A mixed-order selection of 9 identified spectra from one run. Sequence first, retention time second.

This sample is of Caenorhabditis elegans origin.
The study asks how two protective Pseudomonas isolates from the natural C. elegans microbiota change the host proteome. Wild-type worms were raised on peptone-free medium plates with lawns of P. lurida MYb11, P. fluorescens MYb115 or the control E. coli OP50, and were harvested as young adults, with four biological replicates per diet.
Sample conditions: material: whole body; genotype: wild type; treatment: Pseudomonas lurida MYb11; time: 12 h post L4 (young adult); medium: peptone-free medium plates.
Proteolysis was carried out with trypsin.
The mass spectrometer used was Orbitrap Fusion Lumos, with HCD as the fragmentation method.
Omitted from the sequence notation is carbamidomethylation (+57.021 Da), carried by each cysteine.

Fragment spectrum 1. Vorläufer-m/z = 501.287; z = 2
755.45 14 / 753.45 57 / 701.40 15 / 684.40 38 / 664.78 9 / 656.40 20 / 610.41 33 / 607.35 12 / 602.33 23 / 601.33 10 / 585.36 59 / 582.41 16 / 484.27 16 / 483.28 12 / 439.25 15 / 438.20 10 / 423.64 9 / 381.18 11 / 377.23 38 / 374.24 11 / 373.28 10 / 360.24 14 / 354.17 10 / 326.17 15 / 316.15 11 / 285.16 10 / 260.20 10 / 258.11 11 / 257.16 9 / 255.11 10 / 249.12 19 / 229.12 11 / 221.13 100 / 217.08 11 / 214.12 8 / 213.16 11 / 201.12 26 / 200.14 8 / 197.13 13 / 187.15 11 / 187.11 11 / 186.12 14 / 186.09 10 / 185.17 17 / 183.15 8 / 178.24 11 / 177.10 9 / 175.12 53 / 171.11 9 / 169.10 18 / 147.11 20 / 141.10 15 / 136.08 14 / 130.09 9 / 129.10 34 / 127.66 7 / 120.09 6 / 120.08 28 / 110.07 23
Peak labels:
mz,ion
120.08,imm F
129.10,y(1)-H2O
130.09,y(1)-NH3
147.11,y(1)
221.13,a(2)
249.12,b(2)
260.20,y(2)
326.17,internal PDL
373.28,y(3)
377.23,y(7) 2+
381.18,internal PAPD
439.25,internal PDLL
585.36,y(5)
607.35,internal PAPDLL
656.40,y(6)
753.45,y(7)
Likeliest peptide: TFPAPDLLK
Certainty: 99%
Eluted at 112.5 min

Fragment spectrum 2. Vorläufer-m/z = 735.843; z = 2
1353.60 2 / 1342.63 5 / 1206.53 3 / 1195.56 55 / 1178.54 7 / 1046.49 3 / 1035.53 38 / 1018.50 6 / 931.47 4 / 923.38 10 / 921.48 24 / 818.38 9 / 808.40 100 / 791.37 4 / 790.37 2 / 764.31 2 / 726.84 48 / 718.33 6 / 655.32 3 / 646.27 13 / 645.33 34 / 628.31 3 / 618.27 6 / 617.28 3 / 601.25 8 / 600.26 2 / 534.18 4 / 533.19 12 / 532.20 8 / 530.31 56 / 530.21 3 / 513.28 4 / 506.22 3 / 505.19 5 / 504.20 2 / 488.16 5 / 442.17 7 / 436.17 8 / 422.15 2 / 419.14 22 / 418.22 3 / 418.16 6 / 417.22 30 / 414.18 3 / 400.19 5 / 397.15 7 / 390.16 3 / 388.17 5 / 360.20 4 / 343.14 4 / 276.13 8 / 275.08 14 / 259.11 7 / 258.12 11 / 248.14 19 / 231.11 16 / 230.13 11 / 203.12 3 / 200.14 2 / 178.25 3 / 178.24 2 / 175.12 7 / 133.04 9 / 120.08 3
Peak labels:
mz,ion
120.08,imm F
133.04,imm C(cam)
175.12,y(1)
248.14,a(2)
258.12,b(2)-H2O
259.11,b(2)-NH3
275.08,internal CN
276.13,b(2)
360.20,y(3)
388.17,internal CNI
400.19,y(4)-NH3
417.22,y(4)
418.16,b(3)-H2O
419.14,b(3)-NH3
422.15,internal FCN
436.17,b(3)
513.28,y(5)-NH3
530.31,y(5)
532.20,b(4)-H2O
533.19,b(4)-NH3
628.31,y(6)-NH3
645.33,y(6)
646.27,b(5)-NH3
726.84,parent-H2O 2+
791.37,y(7)-NH3
808.40,y(7)
921.48,y(8)
923.38,b(7)-H2O
1018.50,y(9)-NH3
1035.53,y(9)
1178.54,y(10)-NH3
1195.56,y(10)
1342.63,y(11)
Likeliest peptide: QFCNIYDIGGQR
Certainty: 99%
Eluted at 103.8 min

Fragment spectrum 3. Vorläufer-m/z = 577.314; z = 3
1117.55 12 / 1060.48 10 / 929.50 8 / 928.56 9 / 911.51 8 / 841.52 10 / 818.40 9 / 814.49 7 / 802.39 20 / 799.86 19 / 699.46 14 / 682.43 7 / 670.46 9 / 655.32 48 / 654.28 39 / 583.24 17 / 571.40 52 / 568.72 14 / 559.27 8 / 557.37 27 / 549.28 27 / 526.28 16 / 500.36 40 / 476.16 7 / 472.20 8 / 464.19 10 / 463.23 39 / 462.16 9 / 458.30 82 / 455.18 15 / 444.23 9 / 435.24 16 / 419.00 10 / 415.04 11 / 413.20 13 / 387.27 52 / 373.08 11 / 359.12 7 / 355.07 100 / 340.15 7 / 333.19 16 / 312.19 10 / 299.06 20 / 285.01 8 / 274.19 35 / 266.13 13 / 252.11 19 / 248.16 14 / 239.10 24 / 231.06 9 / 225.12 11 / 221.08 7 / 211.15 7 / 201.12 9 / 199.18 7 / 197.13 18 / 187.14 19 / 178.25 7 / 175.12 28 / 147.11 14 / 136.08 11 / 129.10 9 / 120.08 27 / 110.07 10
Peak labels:
mz,ion
110.07,imm H
120.08,imm F
129.10,y(1)-H2O
147.11,y(1)
248.16,y(2)
266.13,b(2)
312.19,internal PIT
413.20,b(3)
458.30,y(4)
526.28,b(4)
557.37,y(5)
655.32,b(5)
670.46,y(6)
802.39,b(6)
841.52,y(8)
911.51,y(9)-NH3
928.56,y(9)
1060.48,b(9)
Likeliest peptide: HQFLEFSGNLVPITK
Certainty: 99%
Eluted at 125.9 min

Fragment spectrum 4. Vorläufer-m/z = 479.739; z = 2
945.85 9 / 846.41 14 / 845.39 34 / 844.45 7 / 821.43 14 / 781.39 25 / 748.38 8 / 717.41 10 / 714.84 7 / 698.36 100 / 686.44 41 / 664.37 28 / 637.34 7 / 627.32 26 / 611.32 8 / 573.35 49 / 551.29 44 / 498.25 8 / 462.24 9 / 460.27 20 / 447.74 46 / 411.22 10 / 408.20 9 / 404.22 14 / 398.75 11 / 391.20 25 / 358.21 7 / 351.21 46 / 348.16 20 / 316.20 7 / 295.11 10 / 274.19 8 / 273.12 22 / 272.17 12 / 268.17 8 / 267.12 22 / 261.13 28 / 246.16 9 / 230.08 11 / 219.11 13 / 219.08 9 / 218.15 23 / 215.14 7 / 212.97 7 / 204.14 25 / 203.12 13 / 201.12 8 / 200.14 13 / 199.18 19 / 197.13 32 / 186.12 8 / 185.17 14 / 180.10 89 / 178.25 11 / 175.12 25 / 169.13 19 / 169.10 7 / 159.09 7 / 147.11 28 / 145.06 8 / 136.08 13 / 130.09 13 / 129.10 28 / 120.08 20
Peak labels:
mz,ion
120.08,imm F
129.10,y(1)-H2O
130.09,y(1)-NH3
147.11,y(1)
186.12,y(2)-H2O
197.13,b(2)-CH4SO
204.14,y(2)
261.13,b(2)
268.17,b(3)-CH4SO
348.16,internal AFE
351.21,y(3)
447.74,parent-CH4SO 2+
462.24,y(4)-H2O
627.32,y(5)
698.36,y(6)
781.39,y(7)-CH4SO
845.39,y(7)
Likeliest peptide: LM[+15.9949]AFEFGK
Certainty: 99%
Eluted at 99.2 min

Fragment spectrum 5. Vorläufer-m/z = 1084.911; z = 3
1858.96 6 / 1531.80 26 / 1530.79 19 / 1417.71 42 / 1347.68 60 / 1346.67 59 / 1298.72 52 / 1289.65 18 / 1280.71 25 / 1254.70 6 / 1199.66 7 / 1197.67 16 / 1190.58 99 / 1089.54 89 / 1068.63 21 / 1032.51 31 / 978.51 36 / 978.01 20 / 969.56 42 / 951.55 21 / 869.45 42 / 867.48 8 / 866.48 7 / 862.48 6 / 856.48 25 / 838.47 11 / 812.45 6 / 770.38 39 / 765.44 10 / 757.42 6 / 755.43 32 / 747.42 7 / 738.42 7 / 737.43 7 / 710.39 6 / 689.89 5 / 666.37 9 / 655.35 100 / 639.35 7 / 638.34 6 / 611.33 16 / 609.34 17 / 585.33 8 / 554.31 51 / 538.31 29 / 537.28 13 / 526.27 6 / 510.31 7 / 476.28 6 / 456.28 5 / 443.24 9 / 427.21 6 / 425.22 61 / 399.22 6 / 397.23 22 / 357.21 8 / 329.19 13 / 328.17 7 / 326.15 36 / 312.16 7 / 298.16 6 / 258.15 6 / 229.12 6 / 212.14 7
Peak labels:
mz,ion
229.12,internal EV
258.15,b(2)
326.15,internal PPM
328.17,internal PMV
329.19,y(3)
357.21,b(3)
399.22,internal VVEA
425.22,internal PPMV
456.28,b(4)
476.28,b(9)-H2O 2+
537.28,y(5)-NH3
538.31,internal PPMVI
554.31,y(5)
585.33,b(5)
609.34,internal PPMVIA
638.34,b(6)-H2O
655.35,y(6)
689.89,b(13)-NH3 2+
737.43,b(7)-H2O
755.43,b(7)
770.38,y(7)
838.47,b(8)-H2O
856.48,b(8)
869.45,y(8)
951.55,b(9)-H2O
969.56,b(9)
978.01,y(19) 2+
978.51,y(19) 2+ isotope
1032.51,y(9)
1068.63,b(10)
1089.54,y(10)
1190.58,y(11)
1197.67,b(11)
1280.71,b(12)-H2O
1289.65,y(12)
1298.72,b(12)
1346.67,y(13)
1347.68,y(13) isotope
1417.71,y(14)
1530.79,y(15)
1531.80,y(15) isotope
Likeliest peptide: KEVVEAVTIVETPPMVIAGVTGYVDTPQGPR
Certainty: 99%
Eluted at 149.5 min

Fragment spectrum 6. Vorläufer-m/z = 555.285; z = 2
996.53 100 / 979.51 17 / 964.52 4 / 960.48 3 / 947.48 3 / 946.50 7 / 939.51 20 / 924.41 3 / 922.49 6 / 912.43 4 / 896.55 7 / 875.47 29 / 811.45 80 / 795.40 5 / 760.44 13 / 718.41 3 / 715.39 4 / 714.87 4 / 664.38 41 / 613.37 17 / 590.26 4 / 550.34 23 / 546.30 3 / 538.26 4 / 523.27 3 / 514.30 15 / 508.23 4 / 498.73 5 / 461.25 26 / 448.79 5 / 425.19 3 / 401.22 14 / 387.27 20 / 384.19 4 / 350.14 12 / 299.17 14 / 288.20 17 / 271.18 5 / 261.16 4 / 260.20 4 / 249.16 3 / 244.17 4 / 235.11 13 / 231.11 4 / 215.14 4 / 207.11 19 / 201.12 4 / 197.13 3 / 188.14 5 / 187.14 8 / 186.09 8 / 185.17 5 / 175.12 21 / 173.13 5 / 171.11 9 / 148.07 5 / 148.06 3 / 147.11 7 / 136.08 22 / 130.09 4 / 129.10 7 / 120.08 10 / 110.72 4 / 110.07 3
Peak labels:
mz,ion
120.08,imm F
136.08,imm Y
175.12,y(1)
207.11,a(2)
235.11,b(2)
350.14,b(3)
384.19,y(3)-NH3
401.22,y(3)
514.30,y(4)
613.37,y(5)
760.44,y(6)
875.47,y(7)
946.50,y(8)
Likeliest peptide: YADFVIPER
Certainty: 99%
Another precursor seems to contribute: IGQFNYVIR [z=2] - b(2) 171.11, y(2) 288.20, b(3) 299.17, y(3) 387.27, y(4) 550.34, y(5) 664.38, y(6) 811.45, y(7) 939.51, y(8) 996.53
Eluted at 104.5 min

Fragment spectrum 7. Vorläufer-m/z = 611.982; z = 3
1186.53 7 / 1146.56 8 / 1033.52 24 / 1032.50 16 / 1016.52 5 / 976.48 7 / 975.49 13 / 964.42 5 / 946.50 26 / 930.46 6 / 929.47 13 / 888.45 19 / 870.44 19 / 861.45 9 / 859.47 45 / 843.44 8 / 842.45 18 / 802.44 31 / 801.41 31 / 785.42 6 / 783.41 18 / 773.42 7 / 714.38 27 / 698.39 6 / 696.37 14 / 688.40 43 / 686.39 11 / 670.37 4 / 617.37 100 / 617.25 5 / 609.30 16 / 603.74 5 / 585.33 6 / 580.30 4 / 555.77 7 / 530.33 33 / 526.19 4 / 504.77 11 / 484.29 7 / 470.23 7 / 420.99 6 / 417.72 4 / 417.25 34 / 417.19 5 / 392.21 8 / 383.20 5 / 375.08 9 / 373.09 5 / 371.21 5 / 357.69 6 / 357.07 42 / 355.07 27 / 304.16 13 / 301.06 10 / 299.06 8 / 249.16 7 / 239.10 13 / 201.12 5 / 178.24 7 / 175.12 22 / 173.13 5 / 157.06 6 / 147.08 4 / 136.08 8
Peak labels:
mz,ion
173.13,internal SL-CO
175.12,y(1)
201.12,internal SL
304.16,y(2)
357.69,b(6) 2+
371.21,b(3)
392.21,b(7)-H2O 2+
417.25,y(3)
484.29,b(4)
530.33,y(4)
609.30,b(12) 2+
617.37,y(5)
686.39,a(6)
688.40,y(6)
696.37,b(6)-H2O
714.38,b(6)
773.42,a(7)
783.41,b(7)-H2O
785.42,y(7)-NH3
801.41,b(7)
802.44,y(7)
842.45,y(8)-NH3
859.47,y(8)
870.44,b(8)-H2O
888.45,b(8)
929.47,y(9)-NH3
946.50,y(9)
975.49,b(9)
1032.50,b(10)
1033.52,y(10)
Likeliest peptide: VRDLETSSSGNASLIER
Certainty: 99%
Eluted at 72.7 min

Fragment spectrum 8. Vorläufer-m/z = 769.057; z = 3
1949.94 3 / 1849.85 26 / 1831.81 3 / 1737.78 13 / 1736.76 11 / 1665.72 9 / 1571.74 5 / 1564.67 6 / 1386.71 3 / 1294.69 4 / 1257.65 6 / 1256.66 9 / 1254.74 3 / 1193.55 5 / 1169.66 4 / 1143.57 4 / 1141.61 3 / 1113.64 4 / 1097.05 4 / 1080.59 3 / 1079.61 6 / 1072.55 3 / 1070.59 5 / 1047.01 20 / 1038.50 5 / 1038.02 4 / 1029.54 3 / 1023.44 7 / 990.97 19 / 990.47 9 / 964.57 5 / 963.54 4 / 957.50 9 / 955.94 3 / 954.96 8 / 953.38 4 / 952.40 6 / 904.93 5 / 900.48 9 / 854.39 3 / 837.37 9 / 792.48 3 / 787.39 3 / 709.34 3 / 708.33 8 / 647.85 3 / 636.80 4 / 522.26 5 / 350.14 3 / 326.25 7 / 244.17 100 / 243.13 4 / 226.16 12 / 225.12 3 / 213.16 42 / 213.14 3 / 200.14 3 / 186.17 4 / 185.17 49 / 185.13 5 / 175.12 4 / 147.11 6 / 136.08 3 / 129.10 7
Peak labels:
mz,ion
129.10,y(1)-H2O
136.08,imm Y
147.11,y(1)
185.13,internal LA
185.17,a(2)
186.17,a(2) isotope
213.16,b(2)
226.16,y(2)-H2O
244.17,y(2)
326.25,b(3)
350.14,internal GEY
522.26,y(4)
708.33,y(6)
837.37,y(7)
952.40,y(8)
954.96,y(17) 2+
990.47,y(18) 2+
990.97,y(18) 2+ isotope
1023.44,y(9)
1038.02,y(19)-H2O 2+
1038.50,y(19)-NH3 2+
1047.01,y(19) 2+
1169.66,b(11)
1193.55,y(11)
Likeliest peptide: LVLATTLREDGLADEGEYDPK
Certainty: 99%
Eluted at 115.4 min

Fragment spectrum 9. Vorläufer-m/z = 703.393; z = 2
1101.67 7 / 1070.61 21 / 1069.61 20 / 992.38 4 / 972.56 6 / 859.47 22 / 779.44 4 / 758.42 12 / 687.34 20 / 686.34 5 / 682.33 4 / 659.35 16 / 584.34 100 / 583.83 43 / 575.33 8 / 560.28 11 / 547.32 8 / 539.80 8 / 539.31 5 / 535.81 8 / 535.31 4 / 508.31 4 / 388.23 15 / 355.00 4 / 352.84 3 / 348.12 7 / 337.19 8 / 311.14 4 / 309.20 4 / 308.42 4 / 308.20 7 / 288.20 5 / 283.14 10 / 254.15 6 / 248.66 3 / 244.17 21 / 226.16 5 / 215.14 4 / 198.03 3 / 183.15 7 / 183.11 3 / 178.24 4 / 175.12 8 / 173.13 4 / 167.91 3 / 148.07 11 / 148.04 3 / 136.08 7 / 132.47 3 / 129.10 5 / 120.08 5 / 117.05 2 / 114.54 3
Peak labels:
mz,ion
175.12,y(1)
308.20,internal PPL
309.20,a(3)
337.19,b(3)
388.23,y(4)
535.31,y(11) 2+
547.32,b(5)
560.28,y(6)
583.83,y(12) 2+
659.35,y(7)
758.42,y(8)
859.47,y(9)
972.56,y(10)
1069.61,y(11)
1070.61,y(11) isotope
Likeliest peptide: [-17.0265]-QKPPLTVVGDVGGR
Certainty: 99%
Eluted at 102.0 min